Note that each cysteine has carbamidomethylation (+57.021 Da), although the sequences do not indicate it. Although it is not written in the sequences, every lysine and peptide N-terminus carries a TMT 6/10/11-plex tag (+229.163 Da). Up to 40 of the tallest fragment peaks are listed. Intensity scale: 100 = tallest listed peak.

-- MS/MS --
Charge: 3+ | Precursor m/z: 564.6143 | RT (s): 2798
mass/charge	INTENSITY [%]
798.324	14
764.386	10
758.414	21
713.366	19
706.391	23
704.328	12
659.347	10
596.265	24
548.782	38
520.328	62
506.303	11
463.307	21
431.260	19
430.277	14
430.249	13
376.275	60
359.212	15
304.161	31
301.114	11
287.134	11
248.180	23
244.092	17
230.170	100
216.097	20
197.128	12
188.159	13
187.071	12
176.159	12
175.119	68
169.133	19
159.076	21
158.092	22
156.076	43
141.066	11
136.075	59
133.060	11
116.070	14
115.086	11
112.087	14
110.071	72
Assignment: HREELSDYEER 0.90
Formula: C68[13C]4H111N20[15N]O26
Precursor error: +5.7 ppm
Matched intensity: 47%
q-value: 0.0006
Species: Homo sapiens
Precursor neutral mass: 1690.821 Da
Annotation:
| m/z | ion |
|---|---|
| 110.071 | H immonium |
| 112.087 | R-NH3 immonium |
| 136.075 | Y immonium |
| 158.092 | y1-NH3 |
| 175.119 | y1 |
| 230.170 | cleaved tag |
| 287.134 | y2-NH3 |
| 304.161 | y2 |
| 506.303 | b2-NH3 |
| 548.782 | b7²⁺ |
| 596.265 | y4 |
| 764.386 | b4-NH3 |
| 798.324 | y6 |

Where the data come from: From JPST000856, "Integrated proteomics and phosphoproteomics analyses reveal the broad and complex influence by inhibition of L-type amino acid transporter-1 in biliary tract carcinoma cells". This one is from Homo sapiens. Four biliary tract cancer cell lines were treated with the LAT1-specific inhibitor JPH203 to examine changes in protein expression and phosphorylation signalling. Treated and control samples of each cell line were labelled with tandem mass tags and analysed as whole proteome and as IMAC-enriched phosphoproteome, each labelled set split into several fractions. Recorded for this sample: strain: KKU-213; material: biliary tract cancer cells; extract: whole proteome. Digested with trypsin. The mass spectrometer used for acquisition was Q Exactive.